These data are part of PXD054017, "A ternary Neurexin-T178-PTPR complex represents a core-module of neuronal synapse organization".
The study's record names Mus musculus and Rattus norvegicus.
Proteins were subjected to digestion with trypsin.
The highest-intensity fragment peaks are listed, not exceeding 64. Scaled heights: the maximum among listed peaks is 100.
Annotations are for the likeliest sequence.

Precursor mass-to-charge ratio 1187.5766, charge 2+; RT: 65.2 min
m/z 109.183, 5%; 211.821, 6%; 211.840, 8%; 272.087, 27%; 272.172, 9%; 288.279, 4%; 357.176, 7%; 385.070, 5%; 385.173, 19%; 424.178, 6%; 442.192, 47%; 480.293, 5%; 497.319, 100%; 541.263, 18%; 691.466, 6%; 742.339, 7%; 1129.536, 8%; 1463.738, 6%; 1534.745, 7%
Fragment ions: 272.172 y(2) +PR | 497.319 y(4) +PK | 1129.536 y(10) | 272.087 b(2) +[Formyl]-DQ | 385.173 b(3) +I | 442.192 b(4) +G | 541.263 b(5) +V | 742.339 b(8) +SGG | 480.293 y(4)-NH3 | 424.178 b(4)-H2O | 357.176 a(3)
Candidate: [Formyl]-DQIGVSGGVASFVC[Carbamidomethyl]QATGDPKPR, uncertain, 40%; or another sequence or form, uncertain, 60%